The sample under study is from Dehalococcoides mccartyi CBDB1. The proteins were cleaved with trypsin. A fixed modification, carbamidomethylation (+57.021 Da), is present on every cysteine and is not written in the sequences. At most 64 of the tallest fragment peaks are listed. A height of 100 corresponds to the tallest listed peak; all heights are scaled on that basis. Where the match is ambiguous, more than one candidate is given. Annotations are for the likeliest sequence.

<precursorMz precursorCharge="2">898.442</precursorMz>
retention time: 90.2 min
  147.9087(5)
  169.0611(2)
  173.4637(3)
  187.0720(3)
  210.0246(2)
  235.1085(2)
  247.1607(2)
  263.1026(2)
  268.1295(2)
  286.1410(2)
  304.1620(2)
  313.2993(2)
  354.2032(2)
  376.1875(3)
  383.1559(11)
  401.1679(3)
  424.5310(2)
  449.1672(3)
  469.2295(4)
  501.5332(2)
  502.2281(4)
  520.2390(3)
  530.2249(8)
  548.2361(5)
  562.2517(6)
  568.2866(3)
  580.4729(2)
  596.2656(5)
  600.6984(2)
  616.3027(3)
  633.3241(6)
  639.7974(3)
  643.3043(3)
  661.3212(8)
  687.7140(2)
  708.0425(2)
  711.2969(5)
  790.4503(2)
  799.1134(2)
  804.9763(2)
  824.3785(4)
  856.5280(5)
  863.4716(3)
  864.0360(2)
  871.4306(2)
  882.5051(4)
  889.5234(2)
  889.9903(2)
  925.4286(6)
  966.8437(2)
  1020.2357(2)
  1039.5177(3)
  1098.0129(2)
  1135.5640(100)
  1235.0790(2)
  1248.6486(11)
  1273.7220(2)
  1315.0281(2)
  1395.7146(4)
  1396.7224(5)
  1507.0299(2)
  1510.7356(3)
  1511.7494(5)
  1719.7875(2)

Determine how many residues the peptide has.
Number of residues: 15.

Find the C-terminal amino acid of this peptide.
Arginine, symbol R.

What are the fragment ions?
169.0611 (b2-H2O) | 187.0720 (b2) | 235.1085 (internal-DF-CO) | 263.1026 (internal-DF) | 268.1295 (b3-H2O) | 286.1410 (b3) | 304.1620 (y2) | 376.1875 (internal-DFL) | 383.1559 (b4-H2O) | 401.1679 (b4) | 520.2390 (a5) | 530.2249 (b5-H2O) | 548.2361 (b5) | 568.2866 (y9++) | 596.2656 (y4) | 633.3241 (a6) | 643.3043 (b6-H2O) | 661.3212 (b6) | 711.2969 (y5) | 824.3785 (y6) | 925.4286 (y7) | 1135.5640 (y9) | 1248.6486 (y10) | 1395.7146 (y11) | 1396.7224 (y11 iso1) | 1510.7356 (y12) | 1511.7494 (y12 iso1)

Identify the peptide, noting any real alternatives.
EGVDFLPLTIDYEER
Estimated confidence: 0.99

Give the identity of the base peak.
The m/z 1135.5640 peak is y9, meaning the last 9 residues (PLTIDYEER), charge 1+.